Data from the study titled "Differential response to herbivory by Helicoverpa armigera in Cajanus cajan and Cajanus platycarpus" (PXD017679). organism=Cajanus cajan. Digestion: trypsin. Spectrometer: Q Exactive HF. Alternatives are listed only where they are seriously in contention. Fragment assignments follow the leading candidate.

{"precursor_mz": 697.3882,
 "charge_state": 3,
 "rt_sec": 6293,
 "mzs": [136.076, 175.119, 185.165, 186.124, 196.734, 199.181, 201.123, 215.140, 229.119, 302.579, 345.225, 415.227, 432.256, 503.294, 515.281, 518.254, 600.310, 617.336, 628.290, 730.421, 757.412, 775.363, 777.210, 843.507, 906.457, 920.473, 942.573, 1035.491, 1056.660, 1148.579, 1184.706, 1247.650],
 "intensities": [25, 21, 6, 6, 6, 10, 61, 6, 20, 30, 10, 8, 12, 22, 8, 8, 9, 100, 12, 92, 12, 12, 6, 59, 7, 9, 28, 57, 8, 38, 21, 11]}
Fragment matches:
m/z 136.076: Y immonium
m/z 175.119: y1
m/z 201.123: a2
m/z 229.119: b2
m/z 345.225: y3
m/z 415.227: y4-NH3
m/z 432.256: y4
m/z 503.294: y5
m/z 518.254: b9^2
m/z 600.310: y6-NH3
m/z 617.336: y6
m/z 730.421: y7
m/z 775.363: b7-H2O
m/z 843.507: y8
m/z 906.457: b8
m/z 942.573: y9
m/z 1035.491: b9
m/z 1148.579: b10
m/z 1184.706: y11
m/z 1247.650: b11
Top hit: DIYTGDKLEIVILNASGIR
Confidence: 0.99
Modified residues: none; Monoisotopic mass: 2089.1419 Da; Error: +0.4 ppm; Cleavages seen: 11 of 18; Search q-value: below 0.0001; Protein: Proteasome subunit beta (KK1_019077, A0A151TBQ9); Organism: Cajanus cajan; Order not fixed by the main ion series: D1-I2, Y3-L8, G17-I18